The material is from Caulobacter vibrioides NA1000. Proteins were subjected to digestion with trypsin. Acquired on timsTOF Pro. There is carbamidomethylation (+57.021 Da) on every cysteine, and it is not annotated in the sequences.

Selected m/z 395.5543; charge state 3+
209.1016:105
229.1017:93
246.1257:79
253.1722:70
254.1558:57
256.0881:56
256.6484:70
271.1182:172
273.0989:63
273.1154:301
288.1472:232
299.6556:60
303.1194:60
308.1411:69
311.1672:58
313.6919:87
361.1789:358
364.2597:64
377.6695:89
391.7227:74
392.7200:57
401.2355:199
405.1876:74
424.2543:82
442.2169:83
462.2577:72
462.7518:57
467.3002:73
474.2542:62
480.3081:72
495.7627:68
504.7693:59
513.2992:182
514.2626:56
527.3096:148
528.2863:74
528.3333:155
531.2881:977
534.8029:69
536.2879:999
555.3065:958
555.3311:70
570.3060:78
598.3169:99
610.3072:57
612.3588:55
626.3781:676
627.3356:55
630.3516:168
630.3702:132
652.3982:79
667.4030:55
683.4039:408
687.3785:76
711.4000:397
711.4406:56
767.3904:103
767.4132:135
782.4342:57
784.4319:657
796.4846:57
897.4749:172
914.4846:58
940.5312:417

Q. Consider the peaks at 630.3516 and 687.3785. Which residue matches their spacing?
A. They sit 57.0269 apart, and that matches glycine (G) (residue mass 57.0215).

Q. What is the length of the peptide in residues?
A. 11 amino acid residues.

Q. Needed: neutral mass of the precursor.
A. 1183.641 Da; that is (m/z − 1.00728) times 3.

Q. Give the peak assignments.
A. 361.18 [y3]; 531.29 [y5]; 630.35 [y6]; 687.38 [y7]; 784.43 [y8]; 392.72 [y8²⁺]; 940.53 [y9]; 536.29 [y10²⁺]; 401.24 [b3]; 555.31 [b5]; 711.40 [b7]; 273.12 [y2-NH3]; 514.26 [y5-NH3]; 767.41 [y8-NH3]; 462.26 [y9-NH3²⁺]; 527.31 [a5]; 683.40 [a7]; 288.15 [internal-MR]; 424.25 [internal-PGVGL]

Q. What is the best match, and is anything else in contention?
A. IMRPGVGLADR
Reliability: 0.99
Close rivals: none found

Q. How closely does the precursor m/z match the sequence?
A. The error is -7.2 ppm relative to the theoretical m/z of 395.5571.